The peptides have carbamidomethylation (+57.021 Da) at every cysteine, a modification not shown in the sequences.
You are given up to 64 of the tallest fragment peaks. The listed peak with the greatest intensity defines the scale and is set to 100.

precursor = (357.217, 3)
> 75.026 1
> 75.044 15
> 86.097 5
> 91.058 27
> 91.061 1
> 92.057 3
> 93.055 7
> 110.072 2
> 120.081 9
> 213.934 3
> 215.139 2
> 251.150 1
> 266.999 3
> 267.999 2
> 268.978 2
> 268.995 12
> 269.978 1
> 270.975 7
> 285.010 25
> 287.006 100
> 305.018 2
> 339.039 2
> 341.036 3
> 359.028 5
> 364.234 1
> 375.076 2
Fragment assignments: {"imm(L/I)": 86.097, "imm(H)": 110.072, "imm(F)": 120.081}
Peptide candidates: {"FLEILHIGK": "60%"}
Neutral mass: 1068.629 Da

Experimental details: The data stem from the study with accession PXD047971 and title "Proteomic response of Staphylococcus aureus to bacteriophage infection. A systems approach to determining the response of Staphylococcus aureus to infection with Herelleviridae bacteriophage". Sample organism: Staphylococcus aureus. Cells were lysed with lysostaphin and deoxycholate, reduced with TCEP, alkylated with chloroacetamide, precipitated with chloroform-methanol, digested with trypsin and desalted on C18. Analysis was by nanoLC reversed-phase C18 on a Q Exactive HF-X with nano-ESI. Sample details: strain: SA191REV (sequence type 239); material: cells; medium: LB. Digestion: trypsin.